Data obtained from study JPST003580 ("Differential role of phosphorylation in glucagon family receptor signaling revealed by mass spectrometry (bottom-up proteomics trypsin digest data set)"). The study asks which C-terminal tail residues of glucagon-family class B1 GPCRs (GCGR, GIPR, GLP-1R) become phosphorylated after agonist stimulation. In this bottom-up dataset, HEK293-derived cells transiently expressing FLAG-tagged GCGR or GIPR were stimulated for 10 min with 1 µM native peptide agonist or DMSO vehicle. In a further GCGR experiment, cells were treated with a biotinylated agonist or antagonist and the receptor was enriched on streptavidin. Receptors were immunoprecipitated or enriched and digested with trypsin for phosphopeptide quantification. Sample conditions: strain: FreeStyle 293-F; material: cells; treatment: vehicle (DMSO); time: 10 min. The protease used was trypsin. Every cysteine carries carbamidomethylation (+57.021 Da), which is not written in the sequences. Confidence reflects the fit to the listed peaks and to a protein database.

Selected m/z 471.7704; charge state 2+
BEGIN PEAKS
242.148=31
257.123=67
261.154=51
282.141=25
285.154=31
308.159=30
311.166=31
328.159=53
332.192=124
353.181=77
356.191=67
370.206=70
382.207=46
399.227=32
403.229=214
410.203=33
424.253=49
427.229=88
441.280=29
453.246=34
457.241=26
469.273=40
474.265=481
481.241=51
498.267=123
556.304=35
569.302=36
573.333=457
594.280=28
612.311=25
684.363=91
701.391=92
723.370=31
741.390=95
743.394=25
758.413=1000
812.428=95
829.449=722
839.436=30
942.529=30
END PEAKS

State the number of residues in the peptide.
It has 10 residues.

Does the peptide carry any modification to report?
No modifications to list.

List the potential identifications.
* IAGQVAAANK	99%

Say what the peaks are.
y8 758.413 | y9 829.449 | y5 474.265 | y6 573.333 | y4 403.229 | y3 332.192 | y8-NH3 741.390 | y9-NH3 812.428 | y7 701.391 | y7-NH3 684.363 | b4-NH3 353.181 | b4 370.206 | internal-AGQV 356.191 | internal-AGQ 257.123 | internal-AAAN 328.159 | y2 261.154 | b5 469.273 | y6-NH3 556.304 | b3 242.148 | internal-GQV 285.154 | p 942.529 | a5 441.280 | y5-NH3 457.241

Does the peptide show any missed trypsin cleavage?
No site was missed.

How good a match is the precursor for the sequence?
m/z (calc) = 471.7720; error = -3.4 ppm.

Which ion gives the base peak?
The peak at m/z 758.413 is the ion y8, which here means the last 8 residues (GQVAAANK), charge 1+.